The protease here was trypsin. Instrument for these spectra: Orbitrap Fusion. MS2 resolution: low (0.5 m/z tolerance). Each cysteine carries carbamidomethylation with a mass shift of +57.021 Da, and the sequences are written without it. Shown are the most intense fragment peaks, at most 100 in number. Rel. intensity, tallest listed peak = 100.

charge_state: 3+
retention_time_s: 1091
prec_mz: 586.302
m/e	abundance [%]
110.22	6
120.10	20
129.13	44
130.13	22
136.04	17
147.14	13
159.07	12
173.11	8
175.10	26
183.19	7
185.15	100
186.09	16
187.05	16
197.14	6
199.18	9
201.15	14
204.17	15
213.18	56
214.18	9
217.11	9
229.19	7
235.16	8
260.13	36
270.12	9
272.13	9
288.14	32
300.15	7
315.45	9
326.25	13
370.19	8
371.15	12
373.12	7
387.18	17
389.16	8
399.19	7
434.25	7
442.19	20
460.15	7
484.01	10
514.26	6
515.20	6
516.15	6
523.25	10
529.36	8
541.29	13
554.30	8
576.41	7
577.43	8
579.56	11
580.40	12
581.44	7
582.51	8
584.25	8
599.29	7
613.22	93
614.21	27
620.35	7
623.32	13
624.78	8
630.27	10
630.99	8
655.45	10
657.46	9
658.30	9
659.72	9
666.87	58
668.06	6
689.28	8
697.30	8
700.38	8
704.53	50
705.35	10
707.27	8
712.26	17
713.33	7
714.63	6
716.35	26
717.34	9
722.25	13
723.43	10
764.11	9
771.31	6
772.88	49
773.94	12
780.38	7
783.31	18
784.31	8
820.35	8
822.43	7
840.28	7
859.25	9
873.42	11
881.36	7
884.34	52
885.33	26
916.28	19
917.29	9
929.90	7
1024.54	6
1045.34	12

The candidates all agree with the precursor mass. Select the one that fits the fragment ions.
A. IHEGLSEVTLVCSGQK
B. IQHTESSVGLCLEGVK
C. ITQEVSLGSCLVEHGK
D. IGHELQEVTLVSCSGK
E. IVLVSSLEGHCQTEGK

E

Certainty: 0.99
Ion assignments: {"y1": 147.14, "y2": 204.17, "y4": 434.25, "y6": 722.25, "y7": 859.25, "y8": 916.28, "y9": 1045.34, "y9++": 523.25, "y11++": 623.32, "y12++": 666.87, "y13++": 716.35, "y14++": 772.88, "y15++": 822.43, "b2": 213.18, "b3": 326.25, "b6": 599.29, "y1-H2O": 129.13, "y2-NH3": 187.05, "a2": 185.15, "H immonium": 110.22, "y8 13C": 917.29}